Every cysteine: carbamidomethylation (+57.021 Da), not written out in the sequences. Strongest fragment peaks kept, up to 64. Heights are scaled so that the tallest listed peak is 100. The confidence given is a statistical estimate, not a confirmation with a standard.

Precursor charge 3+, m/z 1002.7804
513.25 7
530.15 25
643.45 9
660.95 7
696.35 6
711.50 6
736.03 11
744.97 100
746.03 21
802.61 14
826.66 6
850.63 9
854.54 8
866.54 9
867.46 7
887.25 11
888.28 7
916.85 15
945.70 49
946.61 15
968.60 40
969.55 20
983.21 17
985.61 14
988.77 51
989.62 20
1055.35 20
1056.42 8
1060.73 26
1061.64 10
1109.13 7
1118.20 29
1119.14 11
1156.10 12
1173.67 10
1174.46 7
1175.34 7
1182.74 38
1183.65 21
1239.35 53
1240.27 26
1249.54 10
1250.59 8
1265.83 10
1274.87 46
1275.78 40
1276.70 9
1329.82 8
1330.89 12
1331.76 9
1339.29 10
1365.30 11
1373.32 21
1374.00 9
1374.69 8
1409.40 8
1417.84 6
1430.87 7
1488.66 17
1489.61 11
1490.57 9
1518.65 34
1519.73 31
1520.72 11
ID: (+43.01)-ESAQAIEDLAGFKDPAAGHTEESMTDDK
Chance of being right: 80%
Peak annotations:
- 744.97: y14^2
- 1239.35: y23^2
- 945.70: y27^3
- 1274.87: y24^2
- 968.60: y18^2
- 1182.74: y22^2
- 1518.65: b14
- 1519.73: b14 iso1
- 1118.20: y21^2
- 1060.73: y20^2
- 530.15: b5
- 1373.32: b26^2
- 1055.35: y9
- 1488.66: y14
- 802.61: y15^2
- 1156.10: b22^2
- 887.25: b8
- 1489.61: y14 iso1
- 1249.54: y11
- 866.54: y16^2
- 1374.00: y26^2
- 1056.42: y9 iso1
- 1250.59: y11 iso1
- 1175.34: y10-17
- 1109.13: y21-18^2
- 888.28: b8 iso1
- 1430.87: b27^2
- 513.25: b5-17
- 660.95: y12^2
- 826.66: y23^3
- 1417.84: y27^2

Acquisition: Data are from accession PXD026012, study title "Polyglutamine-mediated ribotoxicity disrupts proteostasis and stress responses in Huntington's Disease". The study's record names Homo sapiens and Mus musculus. The study asks how polyglutamine-expanded huntingtin disrupts translation, leading to ribosome pausing, collisions and eIF5A depletion in Huntington's disease models. Proteomics was done on isolated polysomes, including RNase-digested polysomes, and on detergent-resistant aggregate fractions from HD mouse brain and cultured cells. Digestion of the proteins employed trypsin. Fragment masses are of low resolution, good to about 0.5 m/z.